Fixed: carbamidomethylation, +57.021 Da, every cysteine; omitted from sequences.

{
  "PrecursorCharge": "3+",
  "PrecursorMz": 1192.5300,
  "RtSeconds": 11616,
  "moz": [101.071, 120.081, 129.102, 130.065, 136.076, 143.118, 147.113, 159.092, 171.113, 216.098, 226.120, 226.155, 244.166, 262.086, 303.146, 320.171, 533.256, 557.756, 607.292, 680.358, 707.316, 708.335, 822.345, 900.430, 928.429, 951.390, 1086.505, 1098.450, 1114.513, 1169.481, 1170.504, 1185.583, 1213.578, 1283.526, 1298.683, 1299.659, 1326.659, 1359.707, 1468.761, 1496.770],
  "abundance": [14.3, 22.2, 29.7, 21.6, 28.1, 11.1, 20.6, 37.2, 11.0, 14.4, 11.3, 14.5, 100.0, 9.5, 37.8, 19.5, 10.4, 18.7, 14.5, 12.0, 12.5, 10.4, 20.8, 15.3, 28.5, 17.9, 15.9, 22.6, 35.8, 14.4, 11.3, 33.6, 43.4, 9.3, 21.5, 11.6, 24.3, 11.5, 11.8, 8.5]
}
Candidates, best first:
  YRPQYGYWVIGLQNTCEYNAFEDSSSSDPK via the M+1 peak (0.35)
  YRPQYGYWVIGLQN(deam)TCEYNAFEDSSSSDPK (0.25)
  YRPQYGYWVIGLQ(deam)NTCEYNAFEDSSSSDPK (0.25)
  none of these (0.15)
Protein match: E3 ubiquitin-protein ligase TRIM22 (TRIM22, Q8IYM9)
Location: 401-430
Species: Homo sapiens
Neutral mass: 3574.568 Da (M+1 peak)
Fragment annotation (best match):
| m/z | ion |
|---|---|
| 101.071 | immonium Q |
| 120.081 | immonium F |
| 129.102 | y1-H2O+ |
| 136.076 | immonium Y |
| 143.118 | int(IG-CO) |
| 147.113 | y1+ |
| 159.092 | immonium W |
| 171.113 | int(IG) |
| 216.098 | int(NT) |
| 226.120 | int(PQ) |
| 226.155 | y2-H2O+ |
| 244.166 | y2+ |
| 262.086 | int(TC) |
| 303.146 | b2-NH3+ |
| 320.171 | b2+ |
| 533.256 | y5+ |
| 557.756 | b8++ |
| 607.292 | b9++ |
| 707.316 | y7+ |
| 708.335 | b5+ |
| 822.345 | y8+ |
| 900.430 | a7+ |
| 928.429 | b7+ |
| 951.390 | y9+ |
| 1098.450 | y10+ |
| 1114.513 | b8+ |
| 1169.481 | y11+ |
| 1185.583 | a9+ |
| 1213.578 | b9+ |
| 1283.526 | y12+ |
| 1326.659 | b10+ |
| 1468.761 | a12+ |
| 1496.770 | b12+ |

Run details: The sample material stems from Homo sapiens. Conditions of this sample: material: peripheral blood mononuclear cells; treatment: untreated control; extract: nuclear proteins; method: Q Exactive LC-MS/MS. Proteolytic enzyme: trypsin. Ion dissociation was performed by HCD.